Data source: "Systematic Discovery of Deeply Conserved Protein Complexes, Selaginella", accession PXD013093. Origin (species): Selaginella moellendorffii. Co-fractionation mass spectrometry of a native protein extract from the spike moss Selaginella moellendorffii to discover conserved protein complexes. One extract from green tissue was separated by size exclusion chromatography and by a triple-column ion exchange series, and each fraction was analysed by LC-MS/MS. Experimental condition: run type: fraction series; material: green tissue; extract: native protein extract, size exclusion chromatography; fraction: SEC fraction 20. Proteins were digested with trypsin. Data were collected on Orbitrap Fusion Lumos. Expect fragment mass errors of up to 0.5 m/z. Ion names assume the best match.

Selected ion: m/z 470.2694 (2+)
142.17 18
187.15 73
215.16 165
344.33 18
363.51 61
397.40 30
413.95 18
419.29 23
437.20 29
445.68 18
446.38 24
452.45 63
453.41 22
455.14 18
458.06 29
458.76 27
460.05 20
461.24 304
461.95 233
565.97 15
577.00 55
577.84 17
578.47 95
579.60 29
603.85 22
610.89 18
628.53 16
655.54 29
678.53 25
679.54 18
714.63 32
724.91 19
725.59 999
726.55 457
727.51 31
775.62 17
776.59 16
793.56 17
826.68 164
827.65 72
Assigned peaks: a2 at 187.15, b2 at 215.16, y6++ at 363.51, b4 at 419.29, prec-H2O++ at 461.24, y5 at 578.47, y5 isotope at 579.60, y6 at 725.59, y6 isotope at 726.55, b7 at 793.56, y7 at 826.68, y7 isotope at 827.65
Best match: ITFGNFLK
Confidence: very strong
Modified residues: none; Elemental formula: C46H70N10O11; Precursor mass error: +1.8 ppm; Neutral mass: 938.524 Da; Order not fixed by the main ion series: N5-L7